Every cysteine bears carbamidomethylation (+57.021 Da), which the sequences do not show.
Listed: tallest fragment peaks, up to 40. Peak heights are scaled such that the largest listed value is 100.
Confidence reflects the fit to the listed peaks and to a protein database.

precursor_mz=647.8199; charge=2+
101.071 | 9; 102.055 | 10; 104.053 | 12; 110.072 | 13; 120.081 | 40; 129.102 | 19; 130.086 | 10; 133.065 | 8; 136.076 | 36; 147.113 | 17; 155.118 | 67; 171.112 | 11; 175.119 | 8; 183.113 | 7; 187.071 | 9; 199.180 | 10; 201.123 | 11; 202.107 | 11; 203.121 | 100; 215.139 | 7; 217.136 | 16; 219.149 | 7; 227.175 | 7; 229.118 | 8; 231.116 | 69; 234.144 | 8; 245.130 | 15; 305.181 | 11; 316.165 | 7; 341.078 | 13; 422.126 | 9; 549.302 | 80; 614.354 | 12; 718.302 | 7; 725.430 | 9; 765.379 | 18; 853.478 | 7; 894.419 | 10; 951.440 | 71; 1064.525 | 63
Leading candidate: VMLGETDPFASK [99%]
Modified residues: none
Molecular formula: C57H91N13O19S
Cleavages seen: 8 of 11
Source protein: Nucleoside diphosphate kinase (nme2b.2, Q7SXL4)
Residues: 90-101
Species: Danio rerio
Measured neutral mass: 1293.625 Da
Residues whose order the peaks leave open: V1-M2, T6-D7, P8-F9
Ions assigned:
| m/z | ion |
|---|---|
| 102.06 | E immonium |
| 104.05 | M immonium |
| 120.08 | F immonium |
| 129.10 | y1-H2O |
| 130.09 | y1-NH3 |
| 147.11 | y1 |
| 171.11 | LG internal |
| 187.07 | GE internal |
| 203.12 | a2 |
| 217.14 | ML-CO internal |
| 231.12 | b2 |
| 234.14 | y2 |
| 245.13 | ML internal |
| 305.18 | y3 |
| 316.17 | PFA internal |
| 549.30 | y5 |
| 765.38 | y7 |
| 894.42 | y8 |
| 951.44 | y9 |
| 1064.53 | y10 |

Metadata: Source organism: Danio rerio. Conditions of this sample: material: larval heads. The proteins were cleaved with trypsin. Tandem mass spectra were obtained on Q Exactive. Multiply charged fragments may be listed at their singly charged m/z, since the data were charge-deconvoluted.